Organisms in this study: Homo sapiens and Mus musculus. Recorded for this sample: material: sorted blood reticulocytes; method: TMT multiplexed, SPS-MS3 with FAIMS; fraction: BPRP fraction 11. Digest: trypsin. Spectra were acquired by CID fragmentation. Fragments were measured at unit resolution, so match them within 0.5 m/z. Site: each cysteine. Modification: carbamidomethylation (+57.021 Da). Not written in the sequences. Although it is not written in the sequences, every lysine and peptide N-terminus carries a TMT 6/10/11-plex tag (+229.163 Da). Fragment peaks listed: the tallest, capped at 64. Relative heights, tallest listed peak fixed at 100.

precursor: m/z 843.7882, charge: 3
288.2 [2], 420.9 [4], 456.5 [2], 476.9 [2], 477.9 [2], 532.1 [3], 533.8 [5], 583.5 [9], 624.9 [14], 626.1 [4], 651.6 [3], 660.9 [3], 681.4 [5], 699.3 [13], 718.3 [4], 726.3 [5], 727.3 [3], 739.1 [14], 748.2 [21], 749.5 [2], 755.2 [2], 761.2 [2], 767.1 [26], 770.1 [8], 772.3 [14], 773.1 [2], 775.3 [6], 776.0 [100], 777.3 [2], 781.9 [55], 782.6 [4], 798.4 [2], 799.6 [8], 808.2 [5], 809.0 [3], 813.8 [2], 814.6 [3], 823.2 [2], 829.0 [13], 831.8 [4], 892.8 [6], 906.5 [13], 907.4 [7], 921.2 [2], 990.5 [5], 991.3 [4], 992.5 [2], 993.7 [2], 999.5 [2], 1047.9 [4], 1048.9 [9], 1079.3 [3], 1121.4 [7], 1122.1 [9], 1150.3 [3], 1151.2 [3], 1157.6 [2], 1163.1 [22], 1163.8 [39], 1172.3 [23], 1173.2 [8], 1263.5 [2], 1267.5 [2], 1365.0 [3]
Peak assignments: 718.3 = y7, 1079.3 = y10 +SHH, 1263.5 = y12 +LA, 420.9 = b5++, 533.8 = b7++ +LL, 583.5 = b8++ +V, 906.5 = b14++, 990.5 = b16++ +PA, 699.3 = b17+++ +D, 1122.1 = b18++ +F, 748.2 = b18+++, 1172.3 = b19++ +T, 781.9 = b19+++, 624.9 = b9-H2O++, 681.4 = b10-H2O++, 829.0 = b13-H2O++, 1163.1 = b19-H2O++, 776.0 = b19-H2O+++
ID: LLSHCLLVTLASHHPADFTPA (prob. 99%)
Mods: only the fixed ones
Molecular formula: C112[13C]4H182N29[15N]O31S
Calculated mass: 2528.3413 Da
Cleavages seen: 10 of 20
Measured neutral mass: 2528.343 Da
Termini: one end was not made by the enzyme
Residues the ladder does not order: L1-C5, L10-A11, S12-H14, P15-A16, P20-A21